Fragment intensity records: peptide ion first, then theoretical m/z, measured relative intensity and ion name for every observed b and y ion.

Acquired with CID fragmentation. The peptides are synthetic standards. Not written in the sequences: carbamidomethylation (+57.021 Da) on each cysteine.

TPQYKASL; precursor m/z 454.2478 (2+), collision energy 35
132.102   1 [y1]
199.108   7 [b2]
219.134   5 [y2]
290.171   1 [y3]
309.666   1 [b5++]
327.166   1 [b3]
355.198   15 [y6++]
388.701   8 [b7++]
403.724   100 [y7++]
418.266   6 [y4]
490.230   2 [b4]
581.329   21 [y5]
618.325   3 [b5]
689.362   5 [b6]
709.388   19 [y6]
776.394   5 [b7]
806.441   2 [y7]

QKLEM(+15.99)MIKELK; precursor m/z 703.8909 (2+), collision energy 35
260.197   60 [y2]
389.239   20 [y3]
517.334   40 [y4]
575.814   40 [y9++]
630.419   60 [y5]
639.862   100 [y10++]
908.494   60 [y7]
1037.537   40 [y8]
1147.585   20 [b9]
1150.621   60 [y9]

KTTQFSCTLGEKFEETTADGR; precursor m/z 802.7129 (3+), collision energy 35
230.150   1 [b2]
232.140   9 [y2]
260.130   1 [y5++]
303.666   2 [b5++]
347.167   4 [y3]
375.175   2 [y7++]
418.204   6 [y4]
427.197   5 [b7++]
439.696   5 [y8++]
459.256   4 [b4]
477.721   4 [b8++]
513.230   5 [y9++]
519.252   10 [y5]
534.263   4 [b9++]
577.278   11 [y10++]
606.325   11 [b5]
620.300   22 [y6]
627.295   9 [b11++]
670.310   22 [y12++]
691.343   11 [b12++]
693.357   15 [b6]
726.852   18 [y13++]
749.342   49 [y7]
764.877   54 [b13++]
777.376   18 [y14++]
829.398   16 [b14++]
853.387   10 [b7]
857.391   11 [y15++]
878.385   45 [y8]
893.919   19 [b15++]
900.907   26 [y16++]
944.443   9 [b16++]
954.435   11 [b8]
974.441   49 [y17++]
994.967   14 [b17++]
1025.453   64 [y9]
1030.486   27 [b18++]
1038.471   16 [y18++]
1067.519   22 [b9]
1087.999   88 [b19++]
1088.994   100 [y19++]
1116.510   19 [b20++]
1124.541   9 [b10]
1139.518   96 [y20++]
1153.548   15 [y10]
1253.583   24 [b11]
1282.591   2 [y11]
1339.612   6 [y12]
1381.678   4 [b12]

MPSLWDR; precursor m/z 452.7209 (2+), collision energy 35
175.119   7 [y1]
229.101   11 [b2]
290.146   3 [y2]
316.133   5 [b3]
338.674   2 [y5++]
387.201   100 [y6++]
429.217   12 [b4]
476.225   30 [y3]
589.309   10 [y4]
676.341   44 [y5]
730.323   6 [b6]
773.394   60 [y6]